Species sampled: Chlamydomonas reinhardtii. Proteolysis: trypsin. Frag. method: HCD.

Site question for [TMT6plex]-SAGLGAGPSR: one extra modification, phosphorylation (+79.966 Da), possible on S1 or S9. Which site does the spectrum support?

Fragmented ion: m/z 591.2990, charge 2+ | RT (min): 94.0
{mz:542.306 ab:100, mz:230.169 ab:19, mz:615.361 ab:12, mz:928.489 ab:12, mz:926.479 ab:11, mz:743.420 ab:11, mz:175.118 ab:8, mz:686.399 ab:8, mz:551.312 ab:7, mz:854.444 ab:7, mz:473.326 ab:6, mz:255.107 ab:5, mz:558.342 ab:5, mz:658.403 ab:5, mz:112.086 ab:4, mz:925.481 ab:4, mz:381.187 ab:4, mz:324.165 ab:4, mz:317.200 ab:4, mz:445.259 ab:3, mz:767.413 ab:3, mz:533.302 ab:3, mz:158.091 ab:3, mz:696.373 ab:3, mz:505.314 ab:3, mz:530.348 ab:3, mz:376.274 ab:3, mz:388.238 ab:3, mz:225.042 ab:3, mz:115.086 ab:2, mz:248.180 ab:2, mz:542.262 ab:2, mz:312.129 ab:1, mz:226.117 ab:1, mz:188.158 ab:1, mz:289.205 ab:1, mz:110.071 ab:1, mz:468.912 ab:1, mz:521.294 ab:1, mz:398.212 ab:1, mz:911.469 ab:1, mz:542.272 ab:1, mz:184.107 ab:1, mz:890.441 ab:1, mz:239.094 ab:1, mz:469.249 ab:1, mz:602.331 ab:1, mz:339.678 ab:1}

Fits S9, not S1: b5 at 615.361, b6 at 686.399 and b7 at 743.420. The modification lies on S9, hence [TMT6plex]-SAGLGAGPS[Phospho]R.

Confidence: 0.99
Ion assignments:
175.118 → y1
317.200 → b1
388.238 → b2
445.259 → b3
558.342 → b4
615.361 → b5
686.399 → b6
743.420 → b7
158.091 → y1-NH3
398.212 → y4-H3PO4
469.249 → y5-H3PO4
696.373 → y8-H3PO4
767.413 → y9-H3PO4
289.205 → a1
530.348 → a4
658.403 → a6
542.306 → prec-H3PO4²⁺
226.117 → int AGP
112.086 → immonium R-NH3
230.169 → whole tag